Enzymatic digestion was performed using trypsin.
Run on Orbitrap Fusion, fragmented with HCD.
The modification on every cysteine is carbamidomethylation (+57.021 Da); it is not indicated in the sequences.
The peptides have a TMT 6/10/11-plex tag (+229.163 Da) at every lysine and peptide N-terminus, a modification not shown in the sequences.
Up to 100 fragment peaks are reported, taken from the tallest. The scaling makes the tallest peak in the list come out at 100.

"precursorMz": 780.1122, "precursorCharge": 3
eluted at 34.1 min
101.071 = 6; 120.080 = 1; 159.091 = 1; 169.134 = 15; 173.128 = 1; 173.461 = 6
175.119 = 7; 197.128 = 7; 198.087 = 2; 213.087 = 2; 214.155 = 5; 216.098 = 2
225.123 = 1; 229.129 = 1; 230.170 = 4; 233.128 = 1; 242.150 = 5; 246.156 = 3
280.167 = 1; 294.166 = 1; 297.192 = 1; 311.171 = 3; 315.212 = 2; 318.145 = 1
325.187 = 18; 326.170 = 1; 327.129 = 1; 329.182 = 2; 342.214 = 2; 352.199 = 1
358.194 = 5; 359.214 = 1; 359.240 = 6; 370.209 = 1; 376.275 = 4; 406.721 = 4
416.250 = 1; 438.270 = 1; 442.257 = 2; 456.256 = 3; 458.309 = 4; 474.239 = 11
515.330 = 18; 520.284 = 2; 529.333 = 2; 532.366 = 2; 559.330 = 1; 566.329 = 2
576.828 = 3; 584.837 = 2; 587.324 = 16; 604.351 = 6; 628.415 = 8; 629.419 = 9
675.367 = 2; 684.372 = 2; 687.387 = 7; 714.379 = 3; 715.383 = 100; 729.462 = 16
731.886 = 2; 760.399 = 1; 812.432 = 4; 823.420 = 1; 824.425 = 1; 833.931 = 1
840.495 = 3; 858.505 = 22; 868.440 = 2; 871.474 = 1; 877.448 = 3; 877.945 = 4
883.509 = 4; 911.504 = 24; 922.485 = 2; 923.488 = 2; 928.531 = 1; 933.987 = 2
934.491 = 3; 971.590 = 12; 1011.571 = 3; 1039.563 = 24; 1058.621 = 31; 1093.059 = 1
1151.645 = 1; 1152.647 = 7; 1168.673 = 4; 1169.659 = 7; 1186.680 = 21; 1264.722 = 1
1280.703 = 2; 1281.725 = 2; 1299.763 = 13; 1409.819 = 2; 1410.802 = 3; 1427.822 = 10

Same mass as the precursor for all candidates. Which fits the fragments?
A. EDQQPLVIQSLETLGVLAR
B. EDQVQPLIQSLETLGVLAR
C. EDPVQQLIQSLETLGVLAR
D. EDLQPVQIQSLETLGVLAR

(D)

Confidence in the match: 0.99
Fragment annotation: 101.071 -> imm. Q, 169.134 -> int. PV-CO, 175.119 -> y1, 197.128 -> int. PV, 198.087 -> int. QS-H2O, 214.155 -> int. LQ-CO, 216.098 -> int. QS, 229.129 -> y2-NH3, 230.170 -> cleaved tag, 242.150 -> int. LQ, 246.156 -> y2, 311.171 -> int. IQS-H2O, 325.187 -> int. QPV, 329.182 -> int. IQS, 342.214 -> y3-NH3, 359.214 -> b1, 359.240 -> y3, 370.209 -> int. QIQ, 438.270 -> int. LQPV, 458.309 -> y4, 474.239 -> b2, 515.330 -> y5, 559.330 -> a3, 566.329 -> int. PVQIQ, 584.837 -> y11-H2O^2, 587.324 -> b3, 628.415 -> y6, 687.387 -> a4, 715.383 -> b4, 729.462 -> y7, 812.432 -> b5, 840.495 -> y8-H2O, 858.505 -> y8, 883.509 -> a6, 911.504 -> b6, 971.590 -> y9, 1011.571 -> a7, 1039.563 -> b7, 1058.621 -> y10, 1152.647 -> b8, 1168.673 -> y11-H2O, 1169.659 -> y11-NH3, 1186.680 -> y11, 1280.703 -> b9, 1299.763 -> y12, 1409.819 -> y13-H2O, 1410.802 -> y13-NH3, 1427.822 -> y13